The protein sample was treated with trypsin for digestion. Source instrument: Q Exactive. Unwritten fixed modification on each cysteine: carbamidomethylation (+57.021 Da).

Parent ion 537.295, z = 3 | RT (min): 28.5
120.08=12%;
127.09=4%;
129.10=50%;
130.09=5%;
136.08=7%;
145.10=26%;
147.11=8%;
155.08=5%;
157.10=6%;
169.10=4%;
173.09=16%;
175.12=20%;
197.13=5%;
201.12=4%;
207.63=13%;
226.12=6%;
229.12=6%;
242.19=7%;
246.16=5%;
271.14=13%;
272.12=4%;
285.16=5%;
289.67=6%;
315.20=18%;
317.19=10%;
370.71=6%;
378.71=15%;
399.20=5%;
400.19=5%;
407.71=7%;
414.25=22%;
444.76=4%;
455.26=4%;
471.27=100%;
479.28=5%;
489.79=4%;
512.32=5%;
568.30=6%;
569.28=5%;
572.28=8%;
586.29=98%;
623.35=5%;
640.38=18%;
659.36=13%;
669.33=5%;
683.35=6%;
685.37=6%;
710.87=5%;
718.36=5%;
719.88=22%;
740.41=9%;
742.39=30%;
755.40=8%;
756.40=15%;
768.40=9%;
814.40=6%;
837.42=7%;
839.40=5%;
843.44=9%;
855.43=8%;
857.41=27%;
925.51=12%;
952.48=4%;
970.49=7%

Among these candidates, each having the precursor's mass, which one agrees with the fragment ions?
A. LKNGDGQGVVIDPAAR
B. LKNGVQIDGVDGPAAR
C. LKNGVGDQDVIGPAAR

B - LKNGVQIDGVDGPAAR.

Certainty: 0.99
Fragment assignments: [(127.09, "int(GP-CO)"), (129.10, "int(GV-CO)"), (155.08, "int(GP)"), (157.10, "int(GV)"), (169.10, "int(PA)"), (175.12, "y1"), (201.12, "int(ID-CO)"), (207.63, "y4++"), (226.12, "int(GPA)"), (229.12, "int(ID)"), (242.19, "b2"), (246.16, "y2"), (271.14, "int(NGV)"), (272.12, "int(DGV)"), (285.16, "int(GVQ)"), (317.19, "y3"), (399.20, "int(NGVQ)"), (414.25, "y4"), (471.27, "y5"), (512.32, "b5"), (586.29, "y6"), (623.35, "b6-NH3"), (640.38, "b6"), (685.37, "y7"), (742.39, "y8"), (839.40, "y9-H2O"), (857.41, "y9"), (925.51, "b9")]
Likely co-fragmented peptide: TAAGRDPVSPWGTPAK (3+, m/z 537.62): y1 147.11, b2 173.09, y3 315.20, b6 572.28, y6 659.36, b7 669.33, y7 756.40, b8 768.40, y8 843.44, b9 855.43